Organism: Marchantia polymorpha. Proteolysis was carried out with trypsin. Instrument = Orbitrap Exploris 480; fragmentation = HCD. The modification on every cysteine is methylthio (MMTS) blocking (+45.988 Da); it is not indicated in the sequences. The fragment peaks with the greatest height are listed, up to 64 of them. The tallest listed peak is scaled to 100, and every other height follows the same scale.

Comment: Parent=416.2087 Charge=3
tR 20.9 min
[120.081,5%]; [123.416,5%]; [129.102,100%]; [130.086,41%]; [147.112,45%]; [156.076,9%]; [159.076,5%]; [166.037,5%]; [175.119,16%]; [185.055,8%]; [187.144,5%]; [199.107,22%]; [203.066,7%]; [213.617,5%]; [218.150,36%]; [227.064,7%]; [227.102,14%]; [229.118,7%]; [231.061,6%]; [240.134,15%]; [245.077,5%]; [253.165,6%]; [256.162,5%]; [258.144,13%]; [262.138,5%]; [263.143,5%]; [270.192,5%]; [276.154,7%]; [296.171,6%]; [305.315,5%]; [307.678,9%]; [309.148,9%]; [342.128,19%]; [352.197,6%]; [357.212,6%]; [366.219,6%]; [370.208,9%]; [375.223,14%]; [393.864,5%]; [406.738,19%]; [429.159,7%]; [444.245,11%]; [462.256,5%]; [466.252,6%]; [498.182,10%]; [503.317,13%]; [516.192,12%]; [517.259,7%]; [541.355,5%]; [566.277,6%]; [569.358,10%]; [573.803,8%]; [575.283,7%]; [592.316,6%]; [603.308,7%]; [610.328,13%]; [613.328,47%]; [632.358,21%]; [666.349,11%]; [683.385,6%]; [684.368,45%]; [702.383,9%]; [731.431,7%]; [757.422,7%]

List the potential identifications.
PEDSSVEKVEK (very high)

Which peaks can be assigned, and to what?
y1-H2O	129.102
y1-NH3	130.086
y1	147.112
a2	199.107
b2	227.102
y2-H2O	258.144
y2	276.154
y5-H2O^2+	307.678
b3	342.128
y3-H2O	357.212
y6^2+	366.219
y3	375.223
b4	429.159
y8-H2O^2+	444.245
b5-H2O	498.182
y4	503.317
b5	516.192
y10-H2O^2+	566.277
y10^2+	575.283
y5	632.358
y6	731.431

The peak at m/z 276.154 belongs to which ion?
Ion: y2. m/z: 276.154. Corresponds to the last 2 residues (EK), charge 1+.

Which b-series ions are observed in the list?
b2, b3, b4 and b5.

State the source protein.
Uncharacterized protein (Mp_3g11830, A0AAF6AZU5), residues 1050 to 1060 (not unique: other genes encoding it, 1).